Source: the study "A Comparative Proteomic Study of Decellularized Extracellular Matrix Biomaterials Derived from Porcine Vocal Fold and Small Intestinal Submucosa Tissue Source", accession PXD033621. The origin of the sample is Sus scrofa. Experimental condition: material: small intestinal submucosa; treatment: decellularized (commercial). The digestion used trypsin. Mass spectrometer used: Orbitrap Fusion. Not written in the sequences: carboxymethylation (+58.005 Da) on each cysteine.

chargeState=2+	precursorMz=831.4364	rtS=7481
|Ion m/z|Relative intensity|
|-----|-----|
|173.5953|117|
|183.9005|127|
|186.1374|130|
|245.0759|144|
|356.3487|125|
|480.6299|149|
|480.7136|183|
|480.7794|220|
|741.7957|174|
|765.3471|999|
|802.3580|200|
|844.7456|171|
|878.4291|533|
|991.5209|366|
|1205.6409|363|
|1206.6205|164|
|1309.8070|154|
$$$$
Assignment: EDVLTLLLPVM[+31.9898]GDSK
Probability correct: 0.35
Measured neutral mass: 1660.858 Da
Marked peaks:
765.3471	y7
878.4291	y8
991.5209	y9
1205.6409	y11
245.0759	b2